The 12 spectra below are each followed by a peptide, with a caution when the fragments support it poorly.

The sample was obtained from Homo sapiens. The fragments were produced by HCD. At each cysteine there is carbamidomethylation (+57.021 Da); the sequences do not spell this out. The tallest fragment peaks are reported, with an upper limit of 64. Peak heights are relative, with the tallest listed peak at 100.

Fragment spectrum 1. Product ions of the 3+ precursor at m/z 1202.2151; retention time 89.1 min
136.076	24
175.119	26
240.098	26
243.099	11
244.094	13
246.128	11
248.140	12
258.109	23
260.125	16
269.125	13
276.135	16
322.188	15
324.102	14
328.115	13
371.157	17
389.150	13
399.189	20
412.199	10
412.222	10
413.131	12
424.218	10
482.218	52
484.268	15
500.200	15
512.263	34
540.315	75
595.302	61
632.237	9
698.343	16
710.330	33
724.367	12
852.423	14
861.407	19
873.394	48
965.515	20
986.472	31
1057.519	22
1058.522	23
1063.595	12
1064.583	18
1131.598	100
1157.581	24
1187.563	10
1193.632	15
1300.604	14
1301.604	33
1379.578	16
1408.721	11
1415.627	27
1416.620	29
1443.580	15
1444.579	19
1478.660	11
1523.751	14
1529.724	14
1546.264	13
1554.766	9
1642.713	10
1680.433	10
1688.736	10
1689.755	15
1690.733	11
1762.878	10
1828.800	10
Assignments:
ion	m/z
y4	595.302
y3	482.218
y6	873.394
y5	710.330
y7	986.472
y11 13C	1416.620
y11	1415.627
y1	175.119
immonium Y	136.076
y8 13C	1058.522
y8	1057.519
b9	965.515
b10	1064.583
b11	1193.632
y2	322.188
b14	1523.751
y10	1300.604
b8	852.423
b3-H2O	269.125
int(CID)	389.150
b13	1408.721
y13	1688.736
Candidates, best first:
  NATLSVHQ(deam)LVENTDETYCIDNEALYDICFR, fair
  N(deam)ATLSVHQLVENTDETYCIDNEALYDICFR, speculative

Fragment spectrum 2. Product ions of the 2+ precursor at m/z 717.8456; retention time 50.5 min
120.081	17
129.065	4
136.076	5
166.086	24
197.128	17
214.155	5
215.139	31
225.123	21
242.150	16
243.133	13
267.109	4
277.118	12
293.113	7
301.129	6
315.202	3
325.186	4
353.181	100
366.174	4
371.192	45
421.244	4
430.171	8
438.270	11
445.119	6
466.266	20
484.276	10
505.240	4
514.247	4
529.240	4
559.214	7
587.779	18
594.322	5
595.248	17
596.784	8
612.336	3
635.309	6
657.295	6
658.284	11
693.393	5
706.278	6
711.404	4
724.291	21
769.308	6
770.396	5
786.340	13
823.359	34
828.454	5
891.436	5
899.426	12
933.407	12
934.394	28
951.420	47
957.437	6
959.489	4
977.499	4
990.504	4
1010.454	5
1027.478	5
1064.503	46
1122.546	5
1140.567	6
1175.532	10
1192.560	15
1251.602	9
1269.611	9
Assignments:
ion	m/z
b3-H2O	353.181
y7	951.420
y8	1064.503
b3	371.192
y6	823.359
a2	215.139
y7-NH3	934.394
y1	166.086
y5	724.291
b2-H2O	225.123
b4-H2O	466.266
y9-H2O++	587.779
y4	595.248
immonium F	120.081
int(LQ)	242.150
y9	1192.560
b2	243.133
y7-H2O	933.407
y2-H2O	277.118
b4	484.276
y9-NH3	1175.532
b10	1269.611
b10-H2O	1251.602
int(EHY)	430.171
y9++	596.784
int(EHYE)	559.214
int(YE)	293.113
y5-H2O	706.278
int(HY)	301.129
b9	1140.567
b10++	635.309
b6-H2O	693.393
b5-H2O	594.322
int(LQ-CO)	214.155
b9-H2O	1122.546
immonium Y	136.076
int(VEH)	366.174
int(EH)	267.109
b8	977.499
int(VEHY)	529.240
b8-H2O	959.489
b6	711.404
b5	612.336
Candidates, best first:
  ELQIQVEHYEF, firm
Chemical formula: C66H95N15O21
Precursor error: -4.2 ppm
Species: Homo sapiens
Order not fixed by the main ion series: E1-L2

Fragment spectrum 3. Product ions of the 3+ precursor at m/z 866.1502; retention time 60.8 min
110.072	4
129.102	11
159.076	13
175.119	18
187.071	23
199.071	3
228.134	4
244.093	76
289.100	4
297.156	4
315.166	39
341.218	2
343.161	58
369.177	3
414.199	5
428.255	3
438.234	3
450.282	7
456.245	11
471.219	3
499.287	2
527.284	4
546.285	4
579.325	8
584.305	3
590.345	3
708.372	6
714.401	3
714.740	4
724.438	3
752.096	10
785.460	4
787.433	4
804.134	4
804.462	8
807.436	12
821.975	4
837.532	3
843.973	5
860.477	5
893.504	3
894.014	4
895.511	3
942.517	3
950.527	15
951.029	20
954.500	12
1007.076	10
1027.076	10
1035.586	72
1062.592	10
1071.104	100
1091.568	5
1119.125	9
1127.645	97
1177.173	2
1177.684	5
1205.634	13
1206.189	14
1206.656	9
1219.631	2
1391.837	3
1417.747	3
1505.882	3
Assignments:
ion	m/z
y21++	1071.104
y22++	1127.645
b3	244.093
y20++	1035.586
b4	343.161
a4	315.166
b2	187.071
b19-H2O++	951.029
y18++	950.527
a2	159.076
b5	456.245
y19++	1007.076
y21-NH3++	1062.592
y20-NH3++	1027.076
y22-NH3++	1119.125
y16++	843.973
p-NH3+++	860.477
y23++ 13C	1177.684
int(LN)	228.134
b6	527.284
y15++	787.433
b12++	590.345
y17++	893.504
b7	584.305
b5-H2O	438.234
y14	1417.747
y23++	1177.173
int(AGVI)	341.218
a6	499.287
Candidates, best first:
  DAGVIAGLNVLRIIN(deam)EPTAAAIAYGL, good
Chemical formula: C117H194N30O36
Precursor error: +0.6 ppm
Order not fixed by the main ion series: D1-A2, I13-L26

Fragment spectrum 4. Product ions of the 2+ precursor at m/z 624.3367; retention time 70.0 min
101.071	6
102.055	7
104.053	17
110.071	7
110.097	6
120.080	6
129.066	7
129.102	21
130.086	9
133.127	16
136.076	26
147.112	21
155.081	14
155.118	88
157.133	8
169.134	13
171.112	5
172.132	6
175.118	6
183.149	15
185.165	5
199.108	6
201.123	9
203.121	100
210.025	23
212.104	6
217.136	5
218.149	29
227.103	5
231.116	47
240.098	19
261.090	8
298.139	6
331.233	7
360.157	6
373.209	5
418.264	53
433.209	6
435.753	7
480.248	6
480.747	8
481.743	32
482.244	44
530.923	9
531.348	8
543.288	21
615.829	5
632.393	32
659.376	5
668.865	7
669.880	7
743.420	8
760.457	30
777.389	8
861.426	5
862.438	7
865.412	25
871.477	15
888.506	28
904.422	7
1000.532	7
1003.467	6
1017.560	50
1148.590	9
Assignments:
ion	m/z
a2	203.121
y4	418.264
y9	1017.560
b2	231.116
y6	632.393
y7	760.457
y2	218.149
y8	888.506
y1-H2O	129.102
y1	147.112
immonium M	104.053
y8-NH3	871.477
y10	1148.590
y2-NH3	201.123
y1-NH3	130.086
y7-NH3	743.420
y5	531.348
int(ME)	261.090
immonium E	102.055
y3	331.233
y8-H2O++	435.753
y9-NH3	1000.532
b3	360.157
immonium Q	101.071
p-NH3++	615.829
Candidates, best first:
  VMEQQTLSIAK, tentative
  VMEQQTISIAK, tentative

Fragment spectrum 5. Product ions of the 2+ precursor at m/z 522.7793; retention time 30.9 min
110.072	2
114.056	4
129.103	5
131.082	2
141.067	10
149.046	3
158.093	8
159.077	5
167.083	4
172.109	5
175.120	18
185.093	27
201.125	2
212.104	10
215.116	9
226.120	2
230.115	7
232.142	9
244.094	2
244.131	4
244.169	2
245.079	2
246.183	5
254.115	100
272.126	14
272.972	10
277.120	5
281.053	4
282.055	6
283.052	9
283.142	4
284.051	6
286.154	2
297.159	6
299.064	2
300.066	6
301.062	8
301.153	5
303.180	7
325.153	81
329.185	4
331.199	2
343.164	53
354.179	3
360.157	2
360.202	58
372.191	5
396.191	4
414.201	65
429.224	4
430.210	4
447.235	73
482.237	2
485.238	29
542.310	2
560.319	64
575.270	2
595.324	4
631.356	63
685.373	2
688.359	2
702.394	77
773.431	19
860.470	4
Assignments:
ion	m/z
b3-H2O	254.115
b4-H2O	325.153
y8	702.394
y5	447.235
b5	414.201
y6	560.319
y7	631.356
y4	360.202
b4	343.164
b6	485.238
b2	185.093
y9	773.431
y1	175.120
b3	272.126
int(AS-H2O)	141.067
int(ASA-H2O)	212.104
y2	232.142
y2-NH3	215.116
y1-NH3	158.093
int(ASA)	230.115
y3	303.180
int(AS)	159.077
int(ASAA)	301.153
b5-H2O	396.191
b1	114.056
y5-NH3	430.210
a3	244.131
y10	860.470
b2-H2O	167.083
y5-H2O	429.224
int(AISG)	329.185
int(AS-CO)	131.082
y3-NH3	286.154
int(IS)	201.125
y6-H2O	542.310
y8-NH3	685.373
Candidates, best first:
  (ac)-AASAAAISGAGR, firm
Chemical formula: C42H73N15O16
Precursor error: +7.7 ppm
Species: Homo sapiens
Order not fixed by the main ion series: none

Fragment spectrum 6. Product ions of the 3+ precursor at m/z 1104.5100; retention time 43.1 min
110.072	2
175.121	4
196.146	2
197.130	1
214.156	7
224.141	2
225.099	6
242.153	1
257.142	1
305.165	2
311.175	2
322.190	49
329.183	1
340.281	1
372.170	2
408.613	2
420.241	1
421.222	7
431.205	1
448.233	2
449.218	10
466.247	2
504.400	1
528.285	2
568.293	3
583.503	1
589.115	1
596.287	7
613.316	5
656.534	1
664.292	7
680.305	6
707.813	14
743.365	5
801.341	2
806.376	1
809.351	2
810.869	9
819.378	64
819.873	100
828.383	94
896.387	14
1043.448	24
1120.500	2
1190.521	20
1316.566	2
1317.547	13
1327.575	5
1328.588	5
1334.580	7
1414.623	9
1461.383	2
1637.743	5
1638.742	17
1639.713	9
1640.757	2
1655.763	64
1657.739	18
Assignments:
ion	m/z
y13-NH3++	819.873
y13++	828.383
y13	1655.763
y13-H2O++	819.378
y2	322.190
y8	1043.448
y9	1190.521
y13-NH3	1638.742
y7	896.387
y11++	707.813
y11	1414.623
int(QL-CO)	214.156
y10++	664.292
y5	680.305
int(SH)	225.099
y10 13C	1328.588
y13-H2O	1637.743
y10	1327.575
y1	175.121
y6	809.351
int(SHF)	372.170
int(QISH)	466.247
immonium H	110.072
y2-NH3	305.165
int(QIS-H2O)	311.175
int(QIS)	329.183
int(QL)	242.153
Candidates, best first:
  (ac)-EGGFSIGSVGPDGQLGRQISHFFSENEDFR, good
Chemical formula: C145H211N41O49
Precursor error: -6.0 ppm
Species: Homo sapiens
Order not fixed by the main ion series: E1-R17, Q18-I19, N26-D28

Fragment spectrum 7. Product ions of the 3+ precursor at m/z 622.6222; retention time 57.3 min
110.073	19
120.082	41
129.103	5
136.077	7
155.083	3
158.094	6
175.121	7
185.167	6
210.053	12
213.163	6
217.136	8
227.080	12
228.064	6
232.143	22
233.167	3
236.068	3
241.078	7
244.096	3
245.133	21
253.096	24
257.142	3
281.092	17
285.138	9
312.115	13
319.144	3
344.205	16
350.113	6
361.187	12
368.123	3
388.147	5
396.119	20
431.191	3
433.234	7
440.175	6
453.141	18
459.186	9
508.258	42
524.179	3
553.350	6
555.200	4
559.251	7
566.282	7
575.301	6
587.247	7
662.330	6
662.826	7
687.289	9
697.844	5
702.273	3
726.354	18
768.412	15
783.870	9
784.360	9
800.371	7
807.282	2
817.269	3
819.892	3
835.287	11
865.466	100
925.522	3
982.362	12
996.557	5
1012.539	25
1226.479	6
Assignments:
ion	m/z
y7	865.466
y4	508.258
immonium F	120.082
y8	1012.539
y2	232.143
int(FP)	245.133
immonium H	110.073
y12++	726.354
y6	768.412
y3	361.187
int(HF)	285.138
int(FP-CO)	217.136
y7++	433.234
y1	175.121
int(AACH)	440.175
y9++	575.301
y1-NH3	158.094
int(HF-CO)	257.142
int(ADG)	244.096
Candidates, best first:
  GNADGAACHFPFIFEGR, firm
Chemical formula: C83H116N24O24S
Precursor error: +7.1 ppm
Species: Homo sapiens
Order not fixed by the main ion series: G1-G5, A6-C8, F12-I13

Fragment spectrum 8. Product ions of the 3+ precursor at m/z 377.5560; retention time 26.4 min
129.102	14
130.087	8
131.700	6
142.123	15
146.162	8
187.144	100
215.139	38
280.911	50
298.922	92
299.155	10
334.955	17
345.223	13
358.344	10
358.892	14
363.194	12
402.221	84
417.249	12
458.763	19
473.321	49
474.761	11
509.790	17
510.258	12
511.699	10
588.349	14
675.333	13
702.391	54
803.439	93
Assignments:
ion	m/z
a2	187.144
y7	803.439
y7++	402.221
y6	702.391
y4	473.321
b2	215.139
y8++	458.763
y5	588.349
y3	345.223
Candidates, best first:
  ITITNDKGRL, firm
Chemical formula: C48H87N15O16
Precursor error: +0.6 ppm
Order not fixed by the main ion series: I1-T2, G8-L10

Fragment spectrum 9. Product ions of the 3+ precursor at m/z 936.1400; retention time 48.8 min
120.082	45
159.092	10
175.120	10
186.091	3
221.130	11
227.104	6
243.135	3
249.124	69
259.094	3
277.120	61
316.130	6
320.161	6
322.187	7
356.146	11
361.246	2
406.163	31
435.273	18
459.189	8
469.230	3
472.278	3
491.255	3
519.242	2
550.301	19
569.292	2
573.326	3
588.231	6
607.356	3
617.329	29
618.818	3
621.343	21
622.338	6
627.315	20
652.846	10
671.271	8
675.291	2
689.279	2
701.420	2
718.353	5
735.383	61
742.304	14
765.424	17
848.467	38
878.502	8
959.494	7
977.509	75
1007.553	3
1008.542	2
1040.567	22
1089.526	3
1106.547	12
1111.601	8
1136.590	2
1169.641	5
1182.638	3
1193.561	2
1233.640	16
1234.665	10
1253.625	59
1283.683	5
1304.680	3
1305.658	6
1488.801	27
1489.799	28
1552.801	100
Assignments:
ion	m/z
y8	977.509
int(FE-CO)	249.124
int(FE)	277.120
y6	735.383
y10	1253.625
immonium F	120.082
y7	848.467
int(FEE)	406.163
y5	621.343
y10++	627.315
y4	550.301
y3	435.273
y9	1106.547
y1	175.120
y2	322.187
y8-H2O	959.494
y6-NH3	718.353
int(EE)	259.094
y9-NH3	1089.526
int(EL)	243.135
Candidates, best first:
  (carb)-EGIDFYTSITRARFEELNADLFR, good
Chemical formula: C125H188N34O40
Precursor error: +9.2 ppm
Species: Homo sapiens
Order not fixed by the main ion series: E1-R13

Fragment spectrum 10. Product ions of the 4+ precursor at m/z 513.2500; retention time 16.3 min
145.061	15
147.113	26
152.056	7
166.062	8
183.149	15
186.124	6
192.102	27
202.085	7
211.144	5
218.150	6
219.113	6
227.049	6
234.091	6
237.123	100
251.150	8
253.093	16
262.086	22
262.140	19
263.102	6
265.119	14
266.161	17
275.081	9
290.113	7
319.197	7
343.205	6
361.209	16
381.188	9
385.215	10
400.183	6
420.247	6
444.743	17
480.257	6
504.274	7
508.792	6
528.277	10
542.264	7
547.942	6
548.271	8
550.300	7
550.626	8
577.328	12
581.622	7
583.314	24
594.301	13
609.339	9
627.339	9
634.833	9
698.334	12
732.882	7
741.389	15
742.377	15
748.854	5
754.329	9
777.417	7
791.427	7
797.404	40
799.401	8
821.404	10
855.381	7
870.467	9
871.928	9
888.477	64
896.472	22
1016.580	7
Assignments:
ion	m/z
y8	888.477
y1	147.113
y2	262.140
y8++	444.743
y3	361.209
y13++	741.389
b1	145.061
y14++	821.404
y10+++	385.215
int(PSNTK)	528.277
y8-H2O	870.467
y15++	871.928
y11++	634.833
int(DHK)	381.188
y14+++ 13C	548.271
y7	791.427
b2-H2O	290.113
y9	1016.580
y13-NH3++	732.882
y15+++	581.622
y9++	508.792
int(VDHK)	480.257
y14+++	547.942
int(PSNT)	400.183
Candidates, best first:
  (carb)-TYTCNVDHKPSNTKVDK, good
Chemical formula: C85H136N26O31S
Precursor error: +6.0 ppm
Order not fixed by the main ion series: N5-V6, S11-K14

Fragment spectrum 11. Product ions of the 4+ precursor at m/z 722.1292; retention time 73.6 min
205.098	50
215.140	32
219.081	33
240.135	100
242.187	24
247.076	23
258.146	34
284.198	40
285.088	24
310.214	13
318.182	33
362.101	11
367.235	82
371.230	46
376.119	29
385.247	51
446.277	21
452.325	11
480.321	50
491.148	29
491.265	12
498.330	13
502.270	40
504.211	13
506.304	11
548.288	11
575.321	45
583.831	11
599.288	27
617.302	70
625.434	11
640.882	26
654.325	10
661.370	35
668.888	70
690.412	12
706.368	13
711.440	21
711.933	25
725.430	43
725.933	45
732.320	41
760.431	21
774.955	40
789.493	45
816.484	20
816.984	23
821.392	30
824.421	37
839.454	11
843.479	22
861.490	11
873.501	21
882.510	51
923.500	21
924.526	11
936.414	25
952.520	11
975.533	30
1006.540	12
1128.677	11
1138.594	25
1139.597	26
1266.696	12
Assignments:
ion	m/z
b4-H2O	367.235
b16++	882.510
b4	385.247
b5-H2O	480.321
y1	205.098
int(EKI)	371.230
b7	789.493
y4	575.321
b14++	774.955
b3	284.198
int(MEKI)	502.270
y2	318.182
b17++	975.533
y6	821.392
int(DME)	376.119
int(DDME)	491.148
y7	936.414
b15-NH3++	816.984
y3	446.277
b16-H2O++	873.501
b15-H2O++	816.484
b5	498.330
int(DMEK)	504.211
y5	706.368
b10	1128.677
int(DDM)	362.101
Candidates, best first:
  GILTLKYPIEHGIITNWDDMEKIW, firm
Chemical formula: C135H205N31O37S
Precursor error: +1.5 ppm
Order not fixed by the main ion series: G1-L3, K6-Y7, P8-E10, H11-I14, T15-N16

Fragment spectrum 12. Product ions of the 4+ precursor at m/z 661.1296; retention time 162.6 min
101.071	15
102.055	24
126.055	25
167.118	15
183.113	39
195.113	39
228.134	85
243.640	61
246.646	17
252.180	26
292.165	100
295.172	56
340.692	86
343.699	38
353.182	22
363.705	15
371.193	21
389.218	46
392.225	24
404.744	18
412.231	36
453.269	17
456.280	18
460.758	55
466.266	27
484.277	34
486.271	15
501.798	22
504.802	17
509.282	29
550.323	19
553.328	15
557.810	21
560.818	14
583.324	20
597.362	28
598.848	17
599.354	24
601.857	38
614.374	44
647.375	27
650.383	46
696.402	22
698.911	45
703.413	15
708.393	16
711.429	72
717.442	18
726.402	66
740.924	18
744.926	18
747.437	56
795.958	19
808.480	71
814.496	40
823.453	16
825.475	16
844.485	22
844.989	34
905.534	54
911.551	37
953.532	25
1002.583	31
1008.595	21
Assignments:
ion	m/z
b3	292.165
y6	711.429
y7	808.480
y8	905.534
b4	389.218
y5	614.374
b2	195.113
y4-NH3	484.277
y9	1002.583
y5-NH3	597.362
y12++	647.375
immonium E	102.055
y11++ 13C	599.354
y9++	501.798
y10++	550.323
y7++	404.744
y8++	453.269
y11++	598.848
a2	167.118
b5	486.271
immonium Q	101.071
Candidates, best first:
  PPPPPSSQRLPPPPPPPPPPLPEKK, good
Chemical formula: C126H197N31O31
Precursor error: +3.8 ppm
Species: Homo sapiens
Order not fixed by the main ion series: S6-P13, L21-K25